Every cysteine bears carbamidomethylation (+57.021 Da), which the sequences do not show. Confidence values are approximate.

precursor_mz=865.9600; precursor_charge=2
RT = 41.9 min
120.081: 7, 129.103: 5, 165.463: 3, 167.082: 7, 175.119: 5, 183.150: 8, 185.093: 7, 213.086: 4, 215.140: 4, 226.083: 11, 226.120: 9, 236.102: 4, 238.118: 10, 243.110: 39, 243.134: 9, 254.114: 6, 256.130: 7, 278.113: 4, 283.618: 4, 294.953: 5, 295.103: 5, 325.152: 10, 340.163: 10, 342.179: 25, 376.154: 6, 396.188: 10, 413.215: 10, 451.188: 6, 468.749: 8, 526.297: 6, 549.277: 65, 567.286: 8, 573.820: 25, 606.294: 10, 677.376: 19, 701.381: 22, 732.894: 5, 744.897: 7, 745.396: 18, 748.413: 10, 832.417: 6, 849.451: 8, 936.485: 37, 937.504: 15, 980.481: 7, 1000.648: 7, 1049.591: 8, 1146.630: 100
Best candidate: LESPSAPISTAKPNYR
Est. probability: 99%
Modifications: none; Monoisotopic mass: 1729.8999 Da; Backbone bonds with an ion: 9 of 15; Source protein: Pro-interleukin-16 (IL16, Q14005); Position in protein: 336-351; Organism: Homo sapiens
Marked peaks: 167.08 int(SP-H2O), 175.12 y1, 185.09 int(SP), 215.14 a2, 238.12 int(PSA-H2O), 243.13 b2, 256.13 int(PSA), 278.11 int(NY), 468.75 y8 2+, 549.28 y4, 567.29 b6-H2O, 573.82 y10 2+, 677.38 y5, 701.38 y13 2+, 744.90 y14 2+, 748.41 y6, 849.45 y7, 936.49 y8, 1146.63 y10

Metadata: In terms of species, the sample is from Homo sapiens. Fragmentation mode: HCD.